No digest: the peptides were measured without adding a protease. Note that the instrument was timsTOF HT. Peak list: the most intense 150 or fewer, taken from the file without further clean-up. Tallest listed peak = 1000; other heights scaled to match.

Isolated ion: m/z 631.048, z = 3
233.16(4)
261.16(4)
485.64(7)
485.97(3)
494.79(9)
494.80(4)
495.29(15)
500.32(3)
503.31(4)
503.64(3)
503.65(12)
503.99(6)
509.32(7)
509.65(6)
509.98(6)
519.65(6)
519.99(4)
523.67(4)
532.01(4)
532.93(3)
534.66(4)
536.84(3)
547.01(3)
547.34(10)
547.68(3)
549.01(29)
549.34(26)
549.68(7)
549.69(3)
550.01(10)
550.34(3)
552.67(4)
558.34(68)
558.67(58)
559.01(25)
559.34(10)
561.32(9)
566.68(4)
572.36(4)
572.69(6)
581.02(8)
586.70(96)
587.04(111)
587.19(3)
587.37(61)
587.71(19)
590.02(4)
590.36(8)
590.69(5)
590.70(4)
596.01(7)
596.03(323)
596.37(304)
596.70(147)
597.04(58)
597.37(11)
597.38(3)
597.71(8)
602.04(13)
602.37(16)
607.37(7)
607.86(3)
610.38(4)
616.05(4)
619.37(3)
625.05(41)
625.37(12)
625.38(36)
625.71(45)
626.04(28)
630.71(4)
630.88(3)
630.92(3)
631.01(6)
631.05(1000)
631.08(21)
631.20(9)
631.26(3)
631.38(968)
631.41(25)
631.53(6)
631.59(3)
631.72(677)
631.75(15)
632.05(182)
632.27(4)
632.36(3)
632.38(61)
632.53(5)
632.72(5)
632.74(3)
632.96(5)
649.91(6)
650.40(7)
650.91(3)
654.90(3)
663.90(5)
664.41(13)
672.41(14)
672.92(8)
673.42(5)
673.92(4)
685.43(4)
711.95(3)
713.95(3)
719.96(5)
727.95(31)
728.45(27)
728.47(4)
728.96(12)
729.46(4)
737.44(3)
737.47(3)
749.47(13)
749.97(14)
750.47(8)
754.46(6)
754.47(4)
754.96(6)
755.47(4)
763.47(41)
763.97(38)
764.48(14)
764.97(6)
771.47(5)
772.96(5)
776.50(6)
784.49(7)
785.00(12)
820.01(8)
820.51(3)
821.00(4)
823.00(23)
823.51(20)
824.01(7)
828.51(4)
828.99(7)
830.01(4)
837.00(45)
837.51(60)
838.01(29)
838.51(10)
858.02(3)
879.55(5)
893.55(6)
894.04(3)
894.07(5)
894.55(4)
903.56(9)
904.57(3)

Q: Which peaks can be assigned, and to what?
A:
  903.56 y8
  561.32 b5
  494.79 b9^2
  607.37 b11^2 +PK
  663.90 b12^2 +I
  727.95 b13^2 +K
  763.47 b14^2 +A
  837.00 b15^2 +F
  893.55 b16^2 +L
  820.01 y15-H2O^2
  654.90 b12-H2O^2
  754.46 b14-H2O^2
  754.96 b14-NH3^2
  625.05 precursor-H2O^3
  625.37 precursor-NH3^3
  631.05 precursor^3
  607.86 b11^2+i
  625.38 precursor-H2O^3+i
  625.71 precursor-H2O^3+2i
  626.04 precursor-H2O^3+3i
  728.45 b13^2+i
  728.96 b13^2+2i
  729.46 b13^2+3i
  763.97 b14^2+i
  764.48 b14^2+2i
  820.51 y15-H2O^2+i
  837.51 b15^2+i
  838.01 b15^2+2i
  838.51 b15^2+3i
  894.04 b16^2+i
  894.55 b16^2+2i
  904.57 y8+i

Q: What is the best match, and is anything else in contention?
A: AYVARLSARPKIKAFLS (prob. 99%)